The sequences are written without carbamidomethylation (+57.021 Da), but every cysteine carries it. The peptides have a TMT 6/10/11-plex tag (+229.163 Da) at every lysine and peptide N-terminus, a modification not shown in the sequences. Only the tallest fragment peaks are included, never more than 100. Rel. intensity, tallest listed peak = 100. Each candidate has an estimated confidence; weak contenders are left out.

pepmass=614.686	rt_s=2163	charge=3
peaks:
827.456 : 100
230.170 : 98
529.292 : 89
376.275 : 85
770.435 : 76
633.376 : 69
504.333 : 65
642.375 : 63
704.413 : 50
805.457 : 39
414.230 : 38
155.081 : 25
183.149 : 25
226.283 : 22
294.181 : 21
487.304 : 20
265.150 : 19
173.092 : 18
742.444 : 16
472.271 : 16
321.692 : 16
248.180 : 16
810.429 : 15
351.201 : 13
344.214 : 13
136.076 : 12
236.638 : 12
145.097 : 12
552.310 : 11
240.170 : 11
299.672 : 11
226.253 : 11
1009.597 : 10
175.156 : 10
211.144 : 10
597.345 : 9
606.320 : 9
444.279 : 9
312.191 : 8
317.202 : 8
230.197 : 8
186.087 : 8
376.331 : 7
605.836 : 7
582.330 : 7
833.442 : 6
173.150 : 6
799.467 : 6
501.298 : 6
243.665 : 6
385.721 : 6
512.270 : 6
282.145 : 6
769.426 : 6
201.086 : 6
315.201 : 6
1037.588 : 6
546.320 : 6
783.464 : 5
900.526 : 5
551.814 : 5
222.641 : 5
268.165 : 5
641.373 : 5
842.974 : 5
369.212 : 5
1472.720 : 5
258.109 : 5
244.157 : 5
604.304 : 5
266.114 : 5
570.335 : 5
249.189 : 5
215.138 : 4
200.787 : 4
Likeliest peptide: NQGLQGPLTAEQK (very strong)
Mods: only the fixed ones | Formula: C74[13C]8H138N20[15N]2O25 | Theoretical neutral mass: 1841.0413 Da | Explained intensity: 74% | Bond coverage: 11 of 12 | From protein: Pre-mRNA-splicing factor CWC25 homolog (CWC25, Q9NXE8) | Protein positions: 237-249 | Residues whose order the peaks leave open: P7-L8
Marked peaks: b6 = 827.456, tag ion = 230.170, b3 = 529.292, y1 = 376.275, b5 = 770.435, y3 = 633.376, y2 = 504.333, b4 = 642.375, y4 = 704.413, y5 = 805.457, internal GP = 155.081, internal PL-CO = 183.149, internal PLT-H2O = 294.181, y2-NH3 = 487.304, internal TA = 173.092, a5 = 742.444, b2 = 472.271, b6-NH3 = 810.429, b1 = 344.214, internal TA-CO = 145.097, a8 = 1009.597, internal PL = 211.144, a2 = 444.279, internal PLT = 312.191, internal QG = 186.087, a3 = 501.298, b3-NH3 = 512.270, internal AE = 201.086, b8 = 1037.588, y6-H2O = 900.526, internal GPL = 268.165, internal GPLT = 369.212, internal EQ = 258.109, y2-NH3++ = 244.157, internal LT = 215.138

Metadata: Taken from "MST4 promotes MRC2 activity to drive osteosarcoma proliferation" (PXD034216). Sampled organism(s): Homo sapiens. Sample conditions: strain: SaOS-2; material: osteosarcoma cells; tmt mix: MST4 overexpression and empty vector control, three replicates each. The digest was prepared with trypsin. Fragmentation by HCD; spectra measured on Orbitrap Fusion.